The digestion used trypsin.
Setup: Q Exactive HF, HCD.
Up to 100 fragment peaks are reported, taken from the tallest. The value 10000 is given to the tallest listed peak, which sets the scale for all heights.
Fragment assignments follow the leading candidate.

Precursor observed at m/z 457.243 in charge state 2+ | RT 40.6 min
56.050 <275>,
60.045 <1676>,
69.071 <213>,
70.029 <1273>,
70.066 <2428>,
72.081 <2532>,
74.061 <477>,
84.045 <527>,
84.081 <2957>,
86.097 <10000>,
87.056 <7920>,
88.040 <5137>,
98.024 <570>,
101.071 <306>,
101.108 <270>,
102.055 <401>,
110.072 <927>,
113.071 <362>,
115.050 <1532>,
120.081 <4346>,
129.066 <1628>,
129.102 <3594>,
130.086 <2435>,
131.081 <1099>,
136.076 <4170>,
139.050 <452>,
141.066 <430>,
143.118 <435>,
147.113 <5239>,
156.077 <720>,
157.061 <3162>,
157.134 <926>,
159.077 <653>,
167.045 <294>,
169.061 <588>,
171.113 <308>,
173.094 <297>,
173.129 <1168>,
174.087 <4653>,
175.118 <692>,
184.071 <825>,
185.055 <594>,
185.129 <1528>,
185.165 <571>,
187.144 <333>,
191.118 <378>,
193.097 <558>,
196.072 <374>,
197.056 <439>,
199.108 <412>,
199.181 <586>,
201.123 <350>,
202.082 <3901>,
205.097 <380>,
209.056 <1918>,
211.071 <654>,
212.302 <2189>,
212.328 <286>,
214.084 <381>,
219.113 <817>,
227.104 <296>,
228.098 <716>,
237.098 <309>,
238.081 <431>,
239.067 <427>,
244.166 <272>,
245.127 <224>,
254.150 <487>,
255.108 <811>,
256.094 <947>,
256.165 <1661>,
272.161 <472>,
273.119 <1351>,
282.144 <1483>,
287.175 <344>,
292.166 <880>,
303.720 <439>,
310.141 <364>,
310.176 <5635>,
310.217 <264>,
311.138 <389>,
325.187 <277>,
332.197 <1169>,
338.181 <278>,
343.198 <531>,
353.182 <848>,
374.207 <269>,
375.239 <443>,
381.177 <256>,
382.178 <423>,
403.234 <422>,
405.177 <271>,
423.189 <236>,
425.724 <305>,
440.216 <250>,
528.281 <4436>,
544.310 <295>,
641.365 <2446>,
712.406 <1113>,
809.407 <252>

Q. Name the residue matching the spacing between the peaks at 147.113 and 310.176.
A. Measured gap 163.063 versus residue mass 163.063: a match to tyrosine (Y).

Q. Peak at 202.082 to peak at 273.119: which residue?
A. The gap comes to 71.037. The residue that fits is alanine (A), residue mass 71.037.

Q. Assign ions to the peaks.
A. 60.05 = imm. S, 84.08 = imm. K-NH3, 86.10 = imm. L/I, 87.06 = a(1), 101.11 = imm. K, 120.08 = imm. F, 129.10 = y(1)-H2O, 130.09 = y(1)-NH3, 131.08 = internal SA-CO, 136.08 = imm. Y, 141.07 = internal SA-H2O, 147.11 = y(1), 157.13 = internal AL-CO, 159.08 = internal SA, 174.09 = a(2), 184.07 = b(2)-H2O, 185.06 = b(2)-NH3, 185.13 = internal AL, 191.12 = internal AF-CO, 202.08 = b(2), 219.11 = internal AF, 245.13 = a(3), 254.15 = internal SAL-H2O, 255.11 = b(3)-H2O, 256.09 = b(3)-NH3, 256.17 = internal ALA, 272.16 = internal SAL, 273.12 = b(3), 292.17 = y(2)-H2O, 310.18 = y(2), 311.14 = internal FY, 332.20 = internal LAF, 343.20 = internal SALA, 382.18 = internal AFY, 403.23 = internal ALAF, 440.22 = b(5)-NH3, 528.28 = y(4), 641.37 = y(5), 712.41 = y(6)

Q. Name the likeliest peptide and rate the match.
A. NSALAFYK
Confidence: high, 99%

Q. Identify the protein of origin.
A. Glycosyltransferase involved in cell wall bisynthesis (WcaA) (R53137_KAKDMLNK_00795, A0ABM9MUD7), residues 147 to 154; number of other genes with the same peptide: 1.

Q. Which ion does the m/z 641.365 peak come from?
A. m/z 641.365 = y(5); the last 5 residues (LAFYK), charge 1+.

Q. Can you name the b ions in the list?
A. b2 and b3.

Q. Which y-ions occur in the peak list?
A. y1, y2, y4, y5 and y6.